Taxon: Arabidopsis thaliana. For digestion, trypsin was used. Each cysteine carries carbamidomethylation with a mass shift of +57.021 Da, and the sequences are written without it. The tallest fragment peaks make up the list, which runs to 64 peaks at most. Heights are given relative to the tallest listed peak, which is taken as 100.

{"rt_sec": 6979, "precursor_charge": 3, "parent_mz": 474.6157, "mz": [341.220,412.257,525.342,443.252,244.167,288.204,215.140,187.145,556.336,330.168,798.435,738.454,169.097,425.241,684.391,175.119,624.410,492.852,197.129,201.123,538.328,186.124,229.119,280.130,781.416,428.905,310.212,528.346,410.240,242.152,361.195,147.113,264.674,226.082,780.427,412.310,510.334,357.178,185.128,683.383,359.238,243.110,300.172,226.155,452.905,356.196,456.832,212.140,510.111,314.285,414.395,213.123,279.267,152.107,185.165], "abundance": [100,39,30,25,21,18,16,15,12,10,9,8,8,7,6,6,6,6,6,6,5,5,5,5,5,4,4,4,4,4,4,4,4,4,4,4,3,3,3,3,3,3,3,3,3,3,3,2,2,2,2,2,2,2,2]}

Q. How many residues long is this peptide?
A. Peptide length = 13 residues.

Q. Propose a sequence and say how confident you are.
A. LTLDIQNVIAPPK
Match confidence: 0.99

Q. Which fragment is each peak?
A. 147.113 y1+, 169.097 int. AP, 185.128 int. IA, 187.145 a2+, 197.129 b2-H2O+, 201.123 int. LD-CO, 215.140 b2+, 226.155 y2-H2O+, 229.119 int. LD, 242.152 int. IQ, 243.110 int. QN, 244.167 y2+, 310.212 b3-H2O+, 330.168 int. TLD, 341.220 y3+, 356.196 int. IQN, 357.178 int. DIQ, 412.257 y4+, 425.241 b4-H2O+, 443.252 b4+, 525.342 y5+, 538.328 b5-H2O+, 556.336 b5+, 624.410 y6+, 684.391 b6+, 738.454 y7+, 780.427 b7-H2O+, 781.416 b7-NH3+, 798.435 b7+

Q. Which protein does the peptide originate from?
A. Calcium-binding EF hand family protein (AN1_LOCUS2300, A0A654ECX6), residues 812 to 824; the same sequence is also encoded elsewhere (other genes: 4).

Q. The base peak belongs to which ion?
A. The signal at m/z 341.220 corresponds to y3+, namely the last 3 residues (PPK), charge 1+.